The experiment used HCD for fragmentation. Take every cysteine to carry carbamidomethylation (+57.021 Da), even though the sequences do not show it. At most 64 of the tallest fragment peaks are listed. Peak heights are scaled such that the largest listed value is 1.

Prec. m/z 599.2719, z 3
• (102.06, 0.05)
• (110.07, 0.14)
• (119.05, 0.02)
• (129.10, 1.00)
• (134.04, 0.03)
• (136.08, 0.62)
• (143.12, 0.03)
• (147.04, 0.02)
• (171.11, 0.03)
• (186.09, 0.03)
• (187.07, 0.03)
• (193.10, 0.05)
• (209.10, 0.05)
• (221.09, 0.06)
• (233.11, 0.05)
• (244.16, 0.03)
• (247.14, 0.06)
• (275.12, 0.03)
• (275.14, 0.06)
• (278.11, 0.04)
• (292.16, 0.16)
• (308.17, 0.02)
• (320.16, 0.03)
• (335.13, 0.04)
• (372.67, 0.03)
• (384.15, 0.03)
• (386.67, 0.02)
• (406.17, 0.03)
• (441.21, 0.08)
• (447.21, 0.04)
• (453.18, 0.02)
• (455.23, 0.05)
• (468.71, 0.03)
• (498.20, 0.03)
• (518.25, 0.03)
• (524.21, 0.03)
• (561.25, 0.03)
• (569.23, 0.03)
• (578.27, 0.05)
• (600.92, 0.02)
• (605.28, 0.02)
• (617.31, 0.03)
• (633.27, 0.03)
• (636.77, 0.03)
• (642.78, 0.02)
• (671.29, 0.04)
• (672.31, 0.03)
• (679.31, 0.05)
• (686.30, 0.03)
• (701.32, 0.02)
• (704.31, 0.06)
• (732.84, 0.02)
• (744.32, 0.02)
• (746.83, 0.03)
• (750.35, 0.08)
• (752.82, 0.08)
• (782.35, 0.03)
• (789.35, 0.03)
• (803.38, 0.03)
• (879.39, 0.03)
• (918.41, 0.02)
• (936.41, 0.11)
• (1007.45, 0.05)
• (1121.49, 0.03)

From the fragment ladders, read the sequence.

From precursor m/z 599.2719 and charge 3+, the neutral mass comes to 1794.794 Da.

y-ion series, C-terminus onward, starting at 19.018 (water plus a proton):
y1 134.04: +115.02 = D
y2 233.11: +99.07 = V
y4 441.21: +208.10 = tentatively A + H, order unknown
y5 578.27: +137.06 = H
y6 679.31: +101.04 = T
y7 750.35: +71.04 = A
y8 879.39: +129.04 = E
y9 936.41: +57.02 = G
y10 1007.45: +71.04 = A
y11 1121.49: +114.04 = N
Delta (MH+ - last y): 674.31 = a gap, left open

Reading the b ions from the N-terminus, with a proton (1.007) as the start:
b2 292.16: +291.15 = tentatively K + Y, order unknown
b3 455.23: +163.07 = Y
b ion 789.35: +334.12 = a gap, left open

Across the two ladders, b 455.23 to the complement of y 1121.49: 220.09 = tentatively G + Y, order unknown

Result: (291.15 Da)Y(220.09 Da)NAGEATH(208.10 Da)VD, incomplete where a mass is shown.

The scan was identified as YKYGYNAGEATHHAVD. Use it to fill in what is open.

291.15 = YK (calculated 291.158)
220.09 = GY (calculated 220.085)
208.10 = HA (calculated 208.096)
The peptide's calculated mass is 1794.796 Da.

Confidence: 99%
Peak annotations: 102.06 is imm(E); 110.07 is imm(H); 134.04 is y1; 136.08 is imm(Y); 143.12 is int AV-CO; 171.11 is int AV; 186.09 is int NA; 187.07 is int GE; 193.10 is int YG-CO; 209.10 is int HA; 221.09 is int YG; 233.11 is y2; 275.12 is int HH; 275.14 is b2-NH3; 278.11 is int YN; 292.16 is b2; 308.17 is int HAV; 335.13 is int GYN; 384.15 is int YGY; 386.67 is b6-NH3++; 406.17 is int GYNA; 441.21 is y4; 447.21 is int ATHH; 455.23 is b3; 468.71 is y9++; 498.20 is int YGYN; 561.25 is y11++; 578.27 is y5; 642.78 is y12++; 671.29 is y13++; 679.31 is y6; 744.32 is y14-NH3++; 746.83 is b13++; 750.35 is y7; 752.82 is y14++; 782.35 is b14++; 789.35 is b6; 879.39 is y8; 918.41 is y9-H2O; 936.41 is y9; 1007.45 is y10; 1121.49 is y11